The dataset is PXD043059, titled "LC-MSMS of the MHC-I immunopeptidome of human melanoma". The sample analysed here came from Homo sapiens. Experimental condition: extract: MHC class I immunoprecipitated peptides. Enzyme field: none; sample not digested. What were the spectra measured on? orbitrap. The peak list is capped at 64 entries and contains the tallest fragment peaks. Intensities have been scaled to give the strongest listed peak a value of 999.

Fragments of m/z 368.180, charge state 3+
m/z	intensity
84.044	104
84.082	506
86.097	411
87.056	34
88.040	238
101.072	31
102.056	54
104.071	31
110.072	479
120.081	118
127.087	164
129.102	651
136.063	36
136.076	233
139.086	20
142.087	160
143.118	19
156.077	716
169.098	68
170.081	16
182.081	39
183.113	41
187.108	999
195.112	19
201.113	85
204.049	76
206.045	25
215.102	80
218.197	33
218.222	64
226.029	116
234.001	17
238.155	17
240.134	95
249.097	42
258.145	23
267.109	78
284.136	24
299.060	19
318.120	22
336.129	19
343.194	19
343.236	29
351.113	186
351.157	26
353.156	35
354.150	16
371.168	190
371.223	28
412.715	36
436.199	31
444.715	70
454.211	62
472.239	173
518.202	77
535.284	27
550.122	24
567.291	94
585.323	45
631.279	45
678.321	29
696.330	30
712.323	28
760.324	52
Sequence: DVKEIM(ox)SQH
Posterior probability: 99%
Molecular formula: C45H75N13O17S; Calculated mass: 1101.5125 Da; Backbone bonds with an ion: 7 of 8; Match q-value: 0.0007; Source protein: Syndetin (VPS50, Q96JG6); Residues: 804-812; Protein's organism: Homo sapiens; Stretches of unproven order: D1-V2
Interpreted peaks: 84.04 Imm-E-H2O; 84.08 Imm-K-NH3; 86.10 Imm-L/I; 88.04 a1; 101.07 Imm-Q; 102.06 Imm-E; 110.07 Imm-H; 156.08 y1; 187.11 a2; 215.10 b2; 240.13 int. KE-H2O; 258.15 int. KE; 267.11 y2-NH3; 284.14 y2; 343.19 b3; 353.16 y3-H2O; 371.17 y3; 412.72 y7-CH4SO^2+; 436.20 y7-NH3^2+; 444.72 y7^2+; 472.24 b4; 518.20 y4; 567.29 y5-CH4SO; 585.32 b5; 631.28 y5; 696.33 y6-CH4SO; 760.32 y6